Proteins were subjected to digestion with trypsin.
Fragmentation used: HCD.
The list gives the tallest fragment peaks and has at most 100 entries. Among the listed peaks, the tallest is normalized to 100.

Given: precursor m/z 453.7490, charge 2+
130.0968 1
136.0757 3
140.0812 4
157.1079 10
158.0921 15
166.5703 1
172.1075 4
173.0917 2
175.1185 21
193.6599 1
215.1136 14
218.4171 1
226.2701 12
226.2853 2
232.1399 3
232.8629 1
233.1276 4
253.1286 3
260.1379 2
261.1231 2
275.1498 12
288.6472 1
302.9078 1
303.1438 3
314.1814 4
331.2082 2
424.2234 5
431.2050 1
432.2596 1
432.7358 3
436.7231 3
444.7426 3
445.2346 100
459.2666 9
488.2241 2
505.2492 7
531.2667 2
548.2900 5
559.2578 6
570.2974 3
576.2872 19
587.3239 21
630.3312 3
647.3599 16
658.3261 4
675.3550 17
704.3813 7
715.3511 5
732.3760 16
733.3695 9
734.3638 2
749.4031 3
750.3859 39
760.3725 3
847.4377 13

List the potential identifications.
1. RYQGAVGR: almost certain

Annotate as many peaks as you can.
prec-NH3++ 445.2346; y7 750.3859; y1 175.1185; y6 587.3239; b5 576.2872; b6 675.3550; a6 647.3599; b7 732.3760; y1-NH3 158.0921; y2-NH3 215.1136; y1-H2O 157.1079; y5 459.2666; b4 505.2492; a7 704.3813; b5-NH3 559.2578; b7-NH3 715.3511; a5 548.2900; y3-NH3 314.1814; b6-NH3 658.3261; prec-H2O++ 444.7426; y6-NH3 570.2974; b4++ 253.1286; y2 232.1399; b2-NH3 303.1438; immonium Y 136.0757; y3 331.2082; b4-NH3 488.2241; b3-NH3 431.2050; b5++ 288.6472